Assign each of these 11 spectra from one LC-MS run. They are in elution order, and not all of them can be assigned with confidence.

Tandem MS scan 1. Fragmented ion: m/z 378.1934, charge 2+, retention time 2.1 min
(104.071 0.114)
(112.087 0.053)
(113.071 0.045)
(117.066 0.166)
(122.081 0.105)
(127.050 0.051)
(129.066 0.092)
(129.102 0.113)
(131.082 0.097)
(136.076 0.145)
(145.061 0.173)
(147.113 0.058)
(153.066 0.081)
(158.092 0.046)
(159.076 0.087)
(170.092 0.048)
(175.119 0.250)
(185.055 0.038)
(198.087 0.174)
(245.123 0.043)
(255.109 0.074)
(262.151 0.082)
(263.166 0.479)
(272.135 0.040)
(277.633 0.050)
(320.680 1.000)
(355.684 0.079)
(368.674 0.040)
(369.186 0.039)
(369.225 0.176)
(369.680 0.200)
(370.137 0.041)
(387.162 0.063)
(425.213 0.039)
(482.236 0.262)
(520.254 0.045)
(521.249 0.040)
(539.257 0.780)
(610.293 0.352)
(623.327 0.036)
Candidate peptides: not identified
Measured neutral mass: 754.372 Da

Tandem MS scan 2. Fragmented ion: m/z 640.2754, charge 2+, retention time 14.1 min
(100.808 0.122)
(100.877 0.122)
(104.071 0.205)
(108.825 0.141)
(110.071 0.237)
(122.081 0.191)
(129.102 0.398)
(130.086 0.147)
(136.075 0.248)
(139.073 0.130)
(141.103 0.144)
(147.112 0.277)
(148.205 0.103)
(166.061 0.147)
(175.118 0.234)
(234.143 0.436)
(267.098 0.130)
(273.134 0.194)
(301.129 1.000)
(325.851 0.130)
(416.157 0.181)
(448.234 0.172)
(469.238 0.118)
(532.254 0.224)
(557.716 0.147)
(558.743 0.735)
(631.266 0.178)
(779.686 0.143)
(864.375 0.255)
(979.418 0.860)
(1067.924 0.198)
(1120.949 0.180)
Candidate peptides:
#1 YHDASEEDVSK, probability 0.90
Measured neutral mass: 1278.536 Da | Residues the ladder does not order: A4-E7, D8-V9
Ions assigned: immonium H 110.071; y1-H2O 129.102; y1-NH3 130.086; immonium Y 136.075; y1 147.112; y2 234.143; a2 273.134; b2 301.129; b3 416.157; y4 448.234; y10²⁺ 558.743; parent-H2O²⁺ 631.266; y9 979.418

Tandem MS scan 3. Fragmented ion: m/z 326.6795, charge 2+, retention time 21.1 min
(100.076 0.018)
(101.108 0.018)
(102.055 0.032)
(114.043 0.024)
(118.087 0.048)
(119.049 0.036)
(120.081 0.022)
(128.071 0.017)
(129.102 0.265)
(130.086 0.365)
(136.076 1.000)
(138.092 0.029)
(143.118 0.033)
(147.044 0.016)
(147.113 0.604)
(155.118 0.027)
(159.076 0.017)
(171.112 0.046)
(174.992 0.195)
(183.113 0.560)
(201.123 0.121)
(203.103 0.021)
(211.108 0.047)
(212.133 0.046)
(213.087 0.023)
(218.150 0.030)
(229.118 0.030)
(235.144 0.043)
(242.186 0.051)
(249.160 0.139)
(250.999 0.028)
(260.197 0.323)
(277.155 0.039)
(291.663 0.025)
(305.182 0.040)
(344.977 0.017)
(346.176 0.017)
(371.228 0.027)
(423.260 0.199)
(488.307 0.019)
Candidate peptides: no peptide assigned
Measured neutral mass: 651.344 Da

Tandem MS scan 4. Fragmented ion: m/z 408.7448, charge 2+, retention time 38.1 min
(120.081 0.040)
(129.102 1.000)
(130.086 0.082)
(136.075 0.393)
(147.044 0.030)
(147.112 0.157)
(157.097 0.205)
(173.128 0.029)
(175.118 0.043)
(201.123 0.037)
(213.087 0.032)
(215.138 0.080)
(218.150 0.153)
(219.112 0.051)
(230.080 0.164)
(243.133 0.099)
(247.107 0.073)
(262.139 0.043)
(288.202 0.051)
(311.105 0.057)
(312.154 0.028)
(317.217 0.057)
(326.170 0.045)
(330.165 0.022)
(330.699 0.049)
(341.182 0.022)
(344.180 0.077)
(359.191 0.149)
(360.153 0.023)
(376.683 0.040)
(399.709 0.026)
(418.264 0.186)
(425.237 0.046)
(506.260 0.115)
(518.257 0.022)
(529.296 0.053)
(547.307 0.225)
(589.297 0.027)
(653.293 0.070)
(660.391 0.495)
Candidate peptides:
#1 GVLETVAK, probability 0.98
Measured neutral mass: 815.475 Da | Residues the ladder does not order: G1-V2
Ions assigned: a2 129.102; y1-NH3 130.086; y1 147.112; b2 157.097; y2-NH3 201.123; int LE-CO 215.138; y2 218.150; int LE 243.133; int ETV-H2O 312.154; y3 317.217; int LET-H2O 326.170; int ETV 330.165; y6²⁺ 330.699; int LET 344.180; y4 418.264; y5-H2O 529.296; y5 547.307; y6 660.391

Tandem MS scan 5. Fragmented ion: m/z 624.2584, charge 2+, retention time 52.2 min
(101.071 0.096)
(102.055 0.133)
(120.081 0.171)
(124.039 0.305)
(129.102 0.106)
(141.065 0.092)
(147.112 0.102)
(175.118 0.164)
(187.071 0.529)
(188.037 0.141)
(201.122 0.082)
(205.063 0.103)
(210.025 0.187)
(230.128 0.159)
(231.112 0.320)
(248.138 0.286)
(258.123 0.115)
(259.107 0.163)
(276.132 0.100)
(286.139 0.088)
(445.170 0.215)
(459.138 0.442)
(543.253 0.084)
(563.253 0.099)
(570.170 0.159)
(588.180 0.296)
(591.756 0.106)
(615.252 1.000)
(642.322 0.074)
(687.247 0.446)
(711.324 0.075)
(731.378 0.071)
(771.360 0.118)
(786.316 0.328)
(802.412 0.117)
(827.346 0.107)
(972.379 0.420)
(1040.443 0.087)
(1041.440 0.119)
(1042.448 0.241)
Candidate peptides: not identified
Measured neutral mass: 1246.502 Da

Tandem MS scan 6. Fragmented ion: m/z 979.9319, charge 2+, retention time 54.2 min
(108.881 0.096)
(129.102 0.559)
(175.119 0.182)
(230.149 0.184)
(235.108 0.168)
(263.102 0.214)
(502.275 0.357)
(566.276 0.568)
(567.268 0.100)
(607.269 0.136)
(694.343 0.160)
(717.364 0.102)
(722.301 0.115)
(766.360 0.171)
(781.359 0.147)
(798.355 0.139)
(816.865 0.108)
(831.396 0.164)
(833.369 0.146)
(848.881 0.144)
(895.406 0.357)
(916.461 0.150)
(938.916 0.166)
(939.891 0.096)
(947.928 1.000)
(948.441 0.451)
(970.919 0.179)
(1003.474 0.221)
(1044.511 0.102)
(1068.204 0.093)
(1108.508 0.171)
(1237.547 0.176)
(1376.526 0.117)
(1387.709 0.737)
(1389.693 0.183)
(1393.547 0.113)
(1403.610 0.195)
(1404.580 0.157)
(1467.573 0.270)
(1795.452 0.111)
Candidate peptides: unknown
Measured neutral mass: 1957.849 Da

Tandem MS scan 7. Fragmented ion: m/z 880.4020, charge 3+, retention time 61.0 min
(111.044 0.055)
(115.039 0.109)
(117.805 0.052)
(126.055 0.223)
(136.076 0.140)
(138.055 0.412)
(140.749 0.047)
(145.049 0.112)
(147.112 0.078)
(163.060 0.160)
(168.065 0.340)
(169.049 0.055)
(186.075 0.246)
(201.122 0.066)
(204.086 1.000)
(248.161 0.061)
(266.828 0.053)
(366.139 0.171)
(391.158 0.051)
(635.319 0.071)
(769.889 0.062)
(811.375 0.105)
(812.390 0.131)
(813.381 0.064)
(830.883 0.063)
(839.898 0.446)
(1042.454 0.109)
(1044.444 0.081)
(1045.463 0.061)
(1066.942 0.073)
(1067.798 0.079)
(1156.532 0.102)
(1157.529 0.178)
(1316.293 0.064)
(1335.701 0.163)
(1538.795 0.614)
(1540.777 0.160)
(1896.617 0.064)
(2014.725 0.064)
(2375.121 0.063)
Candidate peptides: unassigned
Measured neutral mass: 2638.184 Da

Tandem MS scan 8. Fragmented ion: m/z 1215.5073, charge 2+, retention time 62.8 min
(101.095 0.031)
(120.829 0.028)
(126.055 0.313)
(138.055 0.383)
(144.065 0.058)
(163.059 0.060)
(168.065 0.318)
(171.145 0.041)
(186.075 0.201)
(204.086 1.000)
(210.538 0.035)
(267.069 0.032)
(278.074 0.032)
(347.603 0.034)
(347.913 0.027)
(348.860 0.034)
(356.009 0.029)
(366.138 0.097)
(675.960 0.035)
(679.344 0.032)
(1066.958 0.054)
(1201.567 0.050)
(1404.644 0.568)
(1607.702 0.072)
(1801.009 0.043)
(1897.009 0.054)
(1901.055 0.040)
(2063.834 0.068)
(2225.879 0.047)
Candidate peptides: none found
Measured neutral mass: 2429.000 Da

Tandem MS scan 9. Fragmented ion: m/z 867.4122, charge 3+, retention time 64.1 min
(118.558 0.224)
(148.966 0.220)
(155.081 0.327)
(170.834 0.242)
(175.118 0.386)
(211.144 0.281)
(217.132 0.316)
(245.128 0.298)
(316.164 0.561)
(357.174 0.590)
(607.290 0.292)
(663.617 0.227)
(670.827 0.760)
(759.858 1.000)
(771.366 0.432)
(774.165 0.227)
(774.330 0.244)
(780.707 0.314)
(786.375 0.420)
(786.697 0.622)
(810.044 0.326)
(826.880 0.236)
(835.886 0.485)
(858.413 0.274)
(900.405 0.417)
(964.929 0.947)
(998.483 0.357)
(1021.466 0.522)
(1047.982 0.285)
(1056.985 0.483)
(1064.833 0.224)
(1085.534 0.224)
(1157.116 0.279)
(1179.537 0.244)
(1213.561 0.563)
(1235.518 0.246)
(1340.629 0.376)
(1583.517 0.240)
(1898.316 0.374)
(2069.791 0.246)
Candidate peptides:
#1 ATAPFAIEEEGGSPASSPAHSVSSGTR, probability 0.90
Measured neutral mass: 2599.215 Da | Residues the ladder does not order: A1-T2, A3-F5, G11-S13, P14-S16, P18-T26
Ions assigned: b2-H2O 155.081; y1 175.118; y5-H2O²⁺ 245.128; y3-NH3 316.164; y14²⁺ 670.827; y17²⁺ 771.366; y25³⁺ 810.044; y18-H2O²⁺ 826.880; y18²⁺ 835.886; y19²⁺ 900.405; y20²⁺ 964.929; y10 998.483; y21²⁺ 1021.466; y22-H2O²⁺ 1047.982; y22²⁺ 1056.985; y11 1085.534; b26²⁺ 1213.561; y14 1340.629

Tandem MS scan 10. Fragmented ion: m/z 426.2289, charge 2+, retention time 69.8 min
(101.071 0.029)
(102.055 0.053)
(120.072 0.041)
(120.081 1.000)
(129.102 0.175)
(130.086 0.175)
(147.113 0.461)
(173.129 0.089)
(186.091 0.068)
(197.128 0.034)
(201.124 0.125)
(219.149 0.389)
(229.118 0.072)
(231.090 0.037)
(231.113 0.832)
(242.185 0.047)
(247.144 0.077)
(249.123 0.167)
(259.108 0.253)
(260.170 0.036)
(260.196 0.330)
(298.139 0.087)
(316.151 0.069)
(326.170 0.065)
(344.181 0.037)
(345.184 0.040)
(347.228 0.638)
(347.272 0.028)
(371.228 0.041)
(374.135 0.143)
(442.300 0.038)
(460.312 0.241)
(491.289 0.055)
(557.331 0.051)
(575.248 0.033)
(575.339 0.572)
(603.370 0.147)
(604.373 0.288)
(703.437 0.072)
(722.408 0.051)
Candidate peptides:
#1 EFDLSLK, probability 0.99
Measured neutral mass: 850.443 Da | Residues the ladder does not order: none
Ions assigned: a1 102.055; immonium F 120.081; y1-H2O 129.102; y1-NH3 130.086; y1 147.113; int LS-CO 173.129; int LS 201.124; int DL 229.118; y2-H2O 242.185; a2 249.123; b2-H2O 259.108; y2 260.196; int DLS-H2O 298.139; int DLS 316.151; y3 347.228; b3-H2O 374.135; y4-H2O 442.300; y4 460.312; y5-H2O 557.331; y5 575.339; y6 722.408

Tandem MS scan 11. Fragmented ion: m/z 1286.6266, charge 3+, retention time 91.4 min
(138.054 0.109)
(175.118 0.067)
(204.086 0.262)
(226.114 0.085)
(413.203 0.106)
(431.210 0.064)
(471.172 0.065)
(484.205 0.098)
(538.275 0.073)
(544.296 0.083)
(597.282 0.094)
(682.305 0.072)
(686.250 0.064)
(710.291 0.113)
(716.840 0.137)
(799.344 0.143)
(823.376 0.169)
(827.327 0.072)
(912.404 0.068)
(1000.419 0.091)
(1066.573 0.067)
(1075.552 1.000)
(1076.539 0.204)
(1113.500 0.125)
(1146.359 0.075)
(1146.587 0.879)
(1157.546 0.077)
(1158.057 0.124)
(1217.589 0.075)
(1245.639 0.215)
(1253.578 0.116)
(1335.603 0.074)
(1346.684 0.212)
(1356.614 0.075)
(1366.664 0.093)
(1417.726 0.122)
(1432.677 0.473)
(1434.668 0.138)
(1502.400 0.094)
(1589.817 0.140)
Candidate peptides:
#1 GEYSYNLTDIPDKDDDISNITAATVAPTGNLLSMSR, probability 0.90
Measured neutral mass: 3856.858 Da | Residues the ladder does not order: G1-P11, D12-D15, D16-I20, T21-A22, P27-S35
Ions assigned: y1 175.118; y10²⁺ 538.275; y21²⁺ 1066.573; y10 1075.552; y11 1146.587; y12 1245.639; b11 1253.578; y13 1346.684; b25²⁺ 1356.614; y14 1417.726; y16 1589.817

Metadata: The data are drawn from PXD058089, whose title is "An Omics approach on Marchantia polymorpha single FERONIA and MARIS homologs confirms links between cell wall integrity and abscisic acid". The analysed material came from Marchantia polymorpha. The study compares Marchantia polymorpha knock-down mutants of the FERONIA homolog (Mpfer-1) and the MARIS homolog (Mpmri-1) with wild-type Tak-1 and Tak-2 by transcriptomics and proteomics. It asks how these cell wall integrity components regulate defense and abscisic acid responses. Experimental condition: run type: fraction series; material: thallus with rhizoids; pooled conditions: Tak-1, Tak-2, Mpfer-1, Mpmri-1; extract: strong cation exchange fractionation; fraction: SCX fraction 6. For digestion, trypsin was used. Instrument = Q Exactive Plus; fragmentation = HCD.